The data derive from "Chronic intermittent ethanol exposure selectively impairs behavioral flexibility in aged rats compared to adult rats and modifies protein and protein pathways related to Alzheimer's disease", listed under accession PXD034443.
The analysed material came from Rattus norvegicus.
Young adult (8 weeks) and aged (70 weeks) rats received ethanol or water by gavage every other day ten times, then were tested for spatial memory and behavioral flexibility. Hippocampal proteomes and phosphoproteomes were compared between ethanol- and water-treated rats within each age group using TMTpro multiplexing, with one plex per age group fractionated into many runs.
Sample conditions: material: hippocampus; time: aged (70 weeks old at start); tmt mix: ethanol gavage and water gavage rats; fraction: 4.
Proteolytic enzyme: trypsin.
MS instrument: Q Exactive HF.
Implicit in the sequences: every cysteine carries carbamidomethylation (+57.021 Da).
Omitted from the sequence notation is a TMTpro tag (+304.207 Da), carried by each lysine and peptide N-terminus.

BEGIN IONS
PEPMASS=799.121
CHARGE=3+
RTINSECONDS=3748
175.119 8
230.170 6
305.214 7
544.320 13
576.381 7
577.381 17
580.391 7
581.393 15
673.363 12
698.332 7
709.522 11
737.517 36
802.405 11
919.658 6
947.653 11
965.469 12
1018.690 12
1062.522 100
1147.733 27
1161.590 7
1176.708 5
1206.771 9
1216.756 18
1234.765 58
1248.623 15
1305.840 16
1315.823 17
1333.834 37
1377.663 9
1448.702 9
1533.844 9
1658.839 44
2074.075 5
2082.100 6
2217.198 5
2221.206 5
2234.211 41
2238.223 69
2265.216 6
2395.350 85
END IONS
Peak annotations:
175.119 y1+
544.320 y5+
673.363 y6+
802.405 y7+
965.469 y8+
1062.522 y9+
1161.590 y10+
1248.623 y11+
1377.663 y12+
1448.702 y13+
1658.839 y15+
737.517 b1+
947.653 b3+
1018.690 b4+
1147.733 b5+
1234.765 b6+
1333.834 b7+
1216.756 b6-H2O+
1315.823 b7-H2O+
709.522 a1+
919.658 a3+
1206.771 a6+
1305.840 a7+
2395.350 p+
305.214 tag ion
Assignment: KPLAESVPYEEALANR
Confidence in the match: 0.99
Modifications: only the fixed ones; Formula: C95[13C]14H177N23[15N]4O32; Bonds covered: 11 of 15; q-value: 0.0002; Source protein: Protein phosphatase 1 regulatory subunit 21 (Ppp1r21, F1LYZ8); Taxon: Rattus norvegicus; Residues whose order the peaks leave open: P2-L3, A12-N15